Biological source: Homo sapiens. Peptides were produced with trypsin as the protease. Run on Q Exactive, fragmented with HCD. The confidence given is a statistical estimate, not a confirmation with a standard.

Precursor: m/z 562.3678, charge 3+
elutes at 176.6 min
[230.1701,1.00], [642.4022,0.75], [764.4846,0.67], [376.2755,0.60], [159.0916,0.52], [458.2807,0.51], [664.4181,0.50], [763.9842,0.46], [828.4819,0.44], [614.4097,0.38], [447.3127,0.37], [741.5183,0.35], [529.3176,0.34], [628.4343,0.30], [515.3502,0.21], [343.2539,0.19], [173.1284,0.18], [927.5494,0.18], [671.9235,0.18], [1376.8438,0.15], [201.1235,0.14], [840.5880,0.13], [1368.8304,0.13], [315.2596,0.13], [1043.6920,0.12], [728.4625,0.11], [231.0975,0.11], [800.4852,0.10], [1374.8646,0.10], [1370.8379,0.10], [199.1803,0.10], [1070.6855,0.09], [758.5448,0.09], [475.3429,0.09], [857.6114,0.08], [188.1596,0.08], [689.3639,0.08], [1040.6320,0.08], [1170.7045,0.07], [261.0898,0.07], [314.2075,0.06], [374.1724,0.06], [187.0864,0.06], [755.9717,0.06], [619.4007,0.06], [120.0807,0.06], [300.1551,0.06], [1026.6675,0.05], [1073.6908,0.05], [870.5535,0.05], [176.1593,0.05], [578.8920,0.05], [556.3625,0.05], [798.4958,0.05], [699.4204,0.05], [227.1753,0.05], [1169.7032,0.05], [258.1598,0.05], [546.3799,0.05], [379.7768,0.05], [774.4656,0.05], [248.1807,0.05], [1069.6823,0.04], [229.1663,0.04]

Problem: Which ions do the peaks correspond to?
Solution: {"376.2755": "y1", "758.5448": "y4", "379.7768": "y4 2+", "857.6114": "y5", "1043.6920": "y6", "578.8920": "y7 2+", "614.4097": "y8 2+", "671.9235": "y9 2+", "343.2539": "b1", "458.2807": "b2", "529.3176": "b3", "642.4022": "b4", "828.4819": "b5", "927.5494": "b6", "1040.6320": "b7", "515.3502": "y2-NH3", "628.4343": "y3-NH3", "741.5183": "y4-NH3", "840.5880": "y5-NH3", "1026.6675": "y6-NH3", "315.2596": "a1", "800.4852": "a5", "556.3625": "precursor-H2O 3+", "199.1803": "int. LL-CO", "227.1753": "int. LL", "300.1551": "int. DAL", "159.0916": "imm. W", "230.1701": "tag ion"}

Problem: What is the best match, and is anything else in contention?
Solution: [+229.1629]-LDALWVLLRK[+229.1629] (confidence 0.99)